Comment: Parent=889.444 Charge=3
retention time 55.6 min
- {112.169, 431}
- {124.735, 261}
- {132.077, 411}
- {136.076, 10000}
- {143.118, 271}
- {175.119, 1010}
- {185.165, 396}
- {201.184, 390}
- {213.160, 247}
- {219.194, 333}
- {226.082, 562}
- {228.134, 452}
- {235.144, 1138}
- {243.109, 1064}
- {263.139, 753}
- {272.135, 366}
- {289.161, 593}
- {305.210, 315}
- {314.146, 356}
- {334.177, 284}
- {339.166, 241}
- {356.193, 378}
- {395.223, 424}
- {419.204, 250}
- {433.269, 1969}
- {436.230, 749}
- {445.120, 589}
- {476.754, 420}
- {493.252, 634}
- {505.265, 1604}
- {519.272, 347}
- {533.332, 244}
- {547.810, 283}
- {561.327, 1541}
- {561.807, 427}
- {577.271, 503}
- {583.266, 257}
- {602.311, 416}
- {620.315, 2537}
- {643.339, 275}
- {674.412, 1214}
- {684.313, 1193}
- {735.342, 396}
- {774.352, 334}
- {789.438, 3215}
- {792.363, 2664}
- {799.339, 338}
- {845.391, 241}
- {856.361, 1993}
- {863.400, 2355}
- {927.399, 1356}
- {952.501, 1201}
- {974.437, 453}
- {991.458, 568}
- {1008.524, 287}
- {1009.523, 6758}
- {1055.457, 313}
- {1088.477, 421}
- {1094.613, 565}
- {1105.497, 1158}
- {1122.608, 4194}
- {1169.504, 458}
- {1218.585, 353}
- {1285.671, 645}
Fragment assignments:
175.119: y1+ +R
289.161: y2+ +N
436.230: y3+ +F
583.266: y4+ +M(ox)
684.313: y5+ +T
799.339: y6+ +D
856.361: y7+ +G
927.399: y8+ +A
1055.457: y9+ +Q
1169.504: y10+ +N
433.269: b1+ +(itraq8)-Q
561.327: b2+ +Q
674.412: b3+ +L
789.438: b4+ +D
952.501: b5+ +Y
1009.523: b6+ +G
1122.608: b7+ +I
1285.671: b8+ +Y
272.135: y2-NH3+
419.204: y3-NH3+
519.272: y4-CH4SO+
620.315: y5-CH4SO+
735.342: y6-CH4SO+
792.363: y7-CH4SO+
863.400: y8-CH4SO+
991.458: y9-CH4SO+
1105.497: y10-CH4SO+
1218.585: y11-CH4SO+
533.332: a2+
1094.613: a7+
185.165: int(VI-CO)
213.160: int(VI)
228.134: int(IN)
235.144: int(YV-CO)
243.109: int(NQ)
263.139: int(YV)
314.146: int(NQA)
334.177: int(YGI)
356.193: int(INQ)
136.076: imm Y
305.210: cleaved tag
Candidate: (itraq8)-QQLDYGIYVINQAGDTM(ox)FNR - 99%
PTMs: an iTRAQ 8-plex tag on the N-terminus and oxidation on M17
Calculated monoisotopic mass: 2665.3113 Da
Share of listed intensity explained: 85%
Observed mass: 2665.310 Da
Order not shown by the fragments: V9-I10

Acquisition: The sample under study is from Rattus rattus. Conditions of this sample: material: INS-1E insulinoma cells; strain: INS-1E. Protease used: trypsin. Acquisition: HCD on LTQ Orbitrap Velos.